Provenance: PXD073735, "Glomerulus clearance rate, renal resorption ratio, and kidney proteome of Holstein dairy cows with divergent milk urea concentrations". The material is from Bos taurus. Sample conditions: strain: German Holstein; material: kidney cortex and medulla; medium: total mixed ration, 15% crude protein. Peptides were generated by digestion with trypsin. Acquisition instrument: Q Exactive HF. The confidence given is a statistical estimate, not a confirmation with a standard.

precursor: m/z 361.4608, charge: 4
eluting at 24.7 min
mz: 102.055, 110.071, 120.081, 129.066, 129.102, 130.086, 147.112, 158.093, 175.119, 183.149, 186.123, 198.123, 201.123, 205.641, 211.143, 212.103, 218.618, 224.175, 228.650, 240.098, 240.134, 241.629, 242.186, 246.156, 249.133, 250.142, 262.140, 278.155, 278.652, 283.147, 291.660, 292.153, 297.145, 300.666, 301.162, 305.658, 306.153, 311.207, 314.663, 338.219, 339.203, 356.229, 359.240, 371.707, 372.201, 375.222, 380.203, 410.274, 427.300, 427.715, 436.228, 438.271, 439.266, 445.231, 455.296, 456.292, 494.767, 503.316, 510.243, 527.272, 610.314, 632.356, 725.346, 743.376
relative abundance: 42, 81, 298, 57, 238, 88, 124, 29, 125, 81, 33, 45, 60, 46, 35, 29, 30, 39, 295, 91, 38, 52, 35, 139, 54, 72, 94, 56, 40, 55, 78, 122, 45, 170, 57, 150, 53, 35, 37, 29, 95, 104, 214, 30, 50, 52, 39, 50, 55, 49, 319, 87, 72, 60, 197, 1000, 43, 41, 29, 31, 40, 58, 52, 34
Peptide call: KLNVVEQEKIDK 0.99
Cleavages seen: 9 of 11; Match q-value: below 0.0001; Taxon: Bos taurus; Residues whose order the peaks leave open: K1-L2, E6-Q7
Peak identities: 102.055 is E immonium; 129.102 is y1-H2O; 130.086 is y1-NH3; 147.112 is y1; 224.175 is b2-H2O; 242.186 is b2; 262.140 is y2; 301.162 is y10⁴⁺; 338.219 is b3-H2O; 339.203 is b3-NH3; 356.229 is b3; 371.707 is y6-H2O²⁺; 372.201 is y6-NH3²⁺; 375.222 is y3; 427.300 is a4; 436.228 is y7-H2O²⁺; 438.271 is b4-NH3; 445.231 is y7²⁺; 455.296 is b4; 494.767 is y8²⁺; 503.316 is y4; 632.356 is y5
Probable second peptide in the scan: KHNFTPLAR (3+, m/z 361.87): 175.119 is y1; 246.156 is y2; 359.240 is y3; 380.203 is b3; 456.292 is y4; 527.272 is b4